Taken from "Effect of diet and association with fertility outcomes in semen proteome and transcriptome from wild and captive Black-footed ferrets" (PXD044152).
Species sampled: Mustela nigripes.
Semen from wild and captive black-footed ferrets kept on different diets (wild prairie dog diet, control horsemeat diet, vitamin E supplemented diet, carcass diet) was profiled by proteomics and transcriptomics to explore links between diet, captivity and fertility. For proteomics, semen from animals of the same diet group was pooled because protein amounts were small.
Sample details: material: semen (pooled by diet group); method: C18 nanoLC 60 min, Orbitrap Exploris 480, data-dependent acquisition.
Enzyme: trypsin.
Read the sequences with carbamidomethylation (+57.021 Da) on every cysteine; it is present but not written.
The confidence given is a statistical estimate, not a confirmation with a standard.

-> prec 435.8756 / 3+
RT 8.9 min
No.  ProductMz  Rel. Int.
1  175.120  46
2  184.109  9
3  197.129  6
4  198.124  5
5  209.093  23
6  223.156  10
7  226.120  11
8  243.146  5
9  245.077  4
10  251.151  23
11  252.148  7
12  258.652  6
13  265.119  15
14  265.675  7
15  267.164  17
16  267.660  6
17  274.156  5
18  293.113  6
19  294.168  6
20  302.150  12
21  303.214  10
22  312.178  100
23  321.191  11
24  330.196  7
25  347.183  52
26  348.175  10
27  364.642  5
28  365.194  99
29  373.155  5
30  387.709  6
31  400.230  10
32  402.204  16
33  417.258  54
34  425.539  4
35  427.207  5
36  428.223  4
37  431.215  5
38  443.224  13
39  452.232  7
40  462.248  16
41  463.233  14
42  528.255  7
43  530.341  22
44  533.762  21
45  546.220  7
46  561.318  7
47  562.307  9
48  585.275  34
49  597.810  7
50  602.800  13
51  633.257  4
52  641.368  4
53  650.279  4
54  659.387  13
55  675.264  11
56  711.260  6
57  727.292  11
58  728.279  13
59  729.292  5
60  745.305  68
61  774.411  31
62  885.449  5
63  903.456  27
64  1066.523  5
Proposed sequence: HLNPVCGTDHR [very strong]
Theoretical neutral mass: 1304.6044 Da
Precursor mass error: +0.4 ppm
Matched intensity: 51%
Backbone bonds with an ion: 9 of 10
Observed mass: 1304.605 Da
Residues whose order the peaks leave open: H1-L2
Annotation: 175.120 = y1 +R, 312.178 = y2 +H, 427.207 = y3 +D, 528.255 = y4 +T, 585.275 = y5 +G, 745.305 = y6 +C, 373.155 = y6++, 251.151 = b2 +HL, 365.194 = b3 +N, 462.248 = b4 +P, 561.318 = b5 +V, 294.168 = y2-H2O, 727.292 = y6-H2O, 728.279 = y6-NH3, 364.642 = y6-NH3++, 347.183 = b3-H2O, 223.156 = a2, 197.129 = internal-PV